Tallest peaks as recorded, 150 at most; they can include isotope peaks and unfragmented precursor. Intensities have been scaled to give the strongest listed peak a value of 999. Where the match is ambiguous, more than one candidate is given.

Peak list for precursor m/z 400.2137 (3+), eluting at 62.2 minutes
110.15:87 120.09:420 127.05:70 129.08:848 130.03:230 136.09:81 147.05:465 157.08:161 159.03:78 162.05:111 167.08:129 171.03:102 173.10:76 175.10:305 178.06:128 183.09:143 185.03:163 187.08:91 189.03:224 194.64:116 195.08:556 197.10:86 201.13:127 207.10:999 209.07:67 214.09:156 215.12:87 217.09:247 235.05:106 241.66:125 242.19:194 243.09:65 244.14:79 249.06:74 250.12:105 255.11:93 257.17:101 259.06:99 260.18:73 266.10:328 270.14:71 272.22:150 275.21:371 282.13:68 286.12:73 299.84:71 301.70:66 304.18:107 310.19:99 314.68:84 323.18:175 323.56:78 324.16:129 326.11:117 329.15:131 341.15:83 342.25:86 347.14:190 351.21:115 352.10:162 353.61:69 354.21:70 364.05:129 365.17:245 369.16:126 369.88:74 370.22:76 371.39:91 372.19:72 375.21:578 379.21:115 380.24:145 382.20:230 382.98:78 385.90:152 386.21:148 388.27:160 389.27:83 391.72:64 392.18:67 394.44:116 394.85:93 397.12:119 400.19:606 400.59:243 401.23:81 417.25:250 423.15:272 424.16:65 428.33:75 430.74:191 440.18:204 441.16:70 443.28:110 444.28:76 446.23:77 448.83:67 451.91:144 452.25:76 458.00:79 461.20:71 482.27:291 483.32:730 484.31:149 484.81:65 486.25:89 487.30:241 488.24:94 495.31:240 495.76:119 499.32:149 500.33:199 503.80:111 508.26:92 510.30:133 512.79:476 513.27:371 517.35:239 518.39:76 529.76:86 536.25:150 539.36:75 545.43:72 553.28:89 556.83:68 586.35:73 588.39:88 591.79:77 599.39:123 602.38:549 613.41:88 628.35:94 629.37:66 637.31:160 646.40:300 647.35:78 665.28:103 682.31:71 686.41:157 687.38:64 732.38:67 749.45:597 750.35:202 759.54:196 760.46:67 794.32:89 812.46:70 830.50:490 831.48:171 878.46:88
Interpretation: [Carbamyl]-MGHALEEIKK
How sure: highly likely
Modifications: carbamylation on the N-terminus; Chemical formula: C51H87N15O16S; Calculated monoisotopic mass: 1197.6176 Da; Precursor error: +1.4 ppm; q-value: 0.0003; Taxon: Homo sapiens; Order not fixed by the main ion series: G2-H3
Fragment matches: Imm-H at 110.15 | y1-H2O at 129.08 | y1 or a1 at 147.05 | b1 at 175.10 | b2-H2O at 214.09 | y2-H2O at 257.17 | y2 at 275.21 | a3 at 341.15 | b3 at 369.16 | y6^2+ at 380.24 | y3 at 388.27 | b4 at 440.18 | b4 isotope at 441.16 | y4-H2O at 499.32 | y4-NH3 at 500.33 | y9^2+ at 512.79 | y4 at 517.35 | y4 isotope at 518.39 | b5 at 553.28 | y5 at 646.40 | y5 isotope at 647.35 | b6 at 682.31 | y6 at 759.54 | y6 isotope at 760.46 | y7 at 830.50 | y7 isotope at 831.48

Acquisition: Species: Homo sapiens. Proteolytic enzyme: trypsin. MS/MS on Orbitrap Fusion Lumos, fragmentation by HCD. Expect fragment mass errors of up to 0.5 m/z.